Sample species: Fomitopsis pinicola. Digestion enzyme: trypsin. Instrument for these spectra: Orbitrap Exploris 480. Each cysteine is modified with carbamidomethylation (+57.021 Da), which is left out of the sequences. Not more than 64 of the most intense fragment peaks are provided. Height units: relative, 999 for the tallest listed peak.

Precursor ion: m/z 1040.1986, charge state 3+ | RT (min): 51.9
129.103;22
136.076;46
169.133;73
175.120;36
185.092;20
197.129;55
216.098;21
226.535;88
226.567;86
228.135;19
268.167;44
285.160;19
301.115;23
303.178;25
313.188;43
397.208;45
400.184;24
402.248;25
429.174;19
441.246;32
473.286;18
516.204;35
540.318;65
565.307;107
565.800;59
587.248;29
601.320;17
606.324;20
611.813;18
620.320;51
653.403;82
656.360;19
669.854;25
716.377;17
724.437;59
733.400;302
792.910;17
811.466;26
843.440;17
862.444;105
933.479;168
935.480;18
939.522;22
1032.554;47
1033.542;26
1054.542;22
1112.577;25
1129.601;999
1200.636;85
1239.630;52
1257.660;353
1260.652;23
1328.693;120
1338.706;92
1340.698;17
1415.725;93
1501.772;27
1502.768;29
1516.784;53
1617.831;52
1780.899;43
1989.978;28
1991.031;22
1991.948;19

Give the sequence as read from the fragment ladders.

Precursor (3+) at m/z 1040.1986: neutral mass 3117.574 Da.

y-ion series, C-terminus onward, starting at 19.018 (water plus a proton):
y1 175.120: +156.102 = R
y2 303.178: +128.058 = Q
y3 402.248: +99.070 = V
y4 473.286: +71.038 = A
y6 733.400: +260.114 = a gap (could be L/I + M(+15.99), or P + Y, in either order)
y7 862.444: +129.044 = E
y8 933.479: +71.035 = A
y9 1032.554: +99.075 = V
y10 1129.601: +97.047 = P
y11 1200.636: +71.035 = A
y12 1257.660: +57.024 = G
y13 1328.693: +71.033 = A
y14 1415.725: +87.032 = S
y15 1516.784: +101.059 = T
y16 1617.831: +101.047 = T
y17 1780.899: +163.068 = Y
Last y -> MH+ (whole peptide): 1337.68 = a stretch of undetermined residues

The b-ion series, read from the N-terminus, with a start of 1.007 (one proton):
b2 185.092: +184.085 = a gap (could be P + S, in either order)
b3 313.188: +128.096 = K
b4 441.246: +128.058 = Q
b5 540.318: +99.072 = V
b6 653.403: +113.085 = L/I
b7 724.437: +71.034 = A
b8 811.466: +87.029 = S
b9 939.522: +128.056 = Q
b10 1054.542: +115.020 = D
b12 1239.630: +185.088 = a gap (could be A + N, or G + Q, in either order)
b13 1338.706: +99.076 = V
b14 1501.772: +163.066 = Y
b(n) 1989.978: +488.206 = a stretch of undetermined residues

These steps get as far as [184.085 Da]KQVLASQD[185.088 Da]VYTTSAGAPVAE[260.114 Da]AVQR, leaving the gaps open. Any L could be I.

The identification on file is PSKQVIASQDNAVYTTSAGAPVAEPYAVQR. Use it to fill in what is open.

- PS: calculated 184.085, observed 184.085
- NA: calculated 185.080, observed 185.088
- PY: calculated 260.116, observed 260.114
The peptide's calculated mass is 3117.573 Da.

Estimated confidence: 0.99
Assigned peaks: 136.076 Y immonium, 169.133 int(PV-CO), 175.120 y1, 185.092 b2, 197.129 int(PV), 216.098 int(SQ), 228.135 int(QV), 268.167 int(APV), 301.115 int(DNA), 303.178 y2, 313.188 b3, 397.208 int(PVAE), 400.184 int(DNAV), 402.248 y3, 429.174 int(QDNA), 441.246 b4, 473.286 y4, 540.318 b5, 565.307 y10++, 611.813 b12-NH3++, 620.320 b12++, 653.403 b6, 669.854 b13++, 716.377 y6-NH3, 724.437 b7, 733.400 y6, 792.910 b15-H2O++, 811.466 b8, 843.440 b16-H2O++, 862.444 y7, 933.479 y8, 939.522 b9, 1032.554 y9, 1054.542 b10, 1112.577 y10-NH3, 1129.601 y10, 1200.636 y11, 1239.630 b12, 1257.660 y12, 1328.693 y13, 1338.706 b13, 1415.725 y14, 1501.772 b14, 1502.768 y29-NH3++, 1516.784 y15, 1617.831 y16, 1780.899 y17, 1989.978 b20